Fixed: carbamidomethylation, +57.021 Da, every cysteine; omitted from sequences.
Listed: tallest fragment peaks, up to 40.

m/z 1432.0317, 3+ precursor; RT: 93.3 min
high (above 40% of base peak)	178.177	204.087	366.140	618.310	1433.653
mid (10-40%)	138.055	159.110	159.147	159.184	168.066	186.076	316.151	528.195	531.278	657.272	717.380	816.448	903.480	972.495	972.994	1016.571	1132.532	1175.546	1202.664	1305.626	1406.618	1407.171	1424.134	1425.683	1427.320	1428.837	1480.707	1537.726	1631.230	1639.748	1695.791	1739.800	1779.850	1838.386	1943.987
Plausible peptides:
  TQ[Deamidated]EPAEPQKDELLGFTDQSFSPEDAESLSVLSVVSPDTAK via the M+1 peak (confidence 90%)
PTMs: deamidation on Q2
Formula: C186H290N44O72
Theoretical neutral mass: 4292.0384 Da
Explained intensity: 42%
Cleavages seen: 11 of 39
Protein's organism: Mus musculus
Residues whose order the peaks leave open: T1-E6, P7-L13, F15-S21, P22-L28, S29-V30, P36-K40
Annotation:
531.278	y5
618.310	y6
717.380	y7
816.448	y8
903.480	y9
1016.571	y10
1202.664	y12
1943.987	y19
972.495	y19++
1407.171	y27++
657.272	b6
1480.707	b13
1537.726	b14
1175.546	b21++
1695.791	b31++
1838.386	b34++
1779.850	b33-H2O++
1425.683	precursor-H2O+++
972.994	y19++ isotope

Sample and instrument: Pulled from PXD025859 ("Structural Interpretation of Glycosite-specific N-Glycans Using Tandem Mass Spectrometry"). Experimental condition: organism: Mus musculus; material: brain; treatment: sialidase. The protease used was trypsin. Data were collected with HCD fragmentation on Orbitrap Fusion Lumos.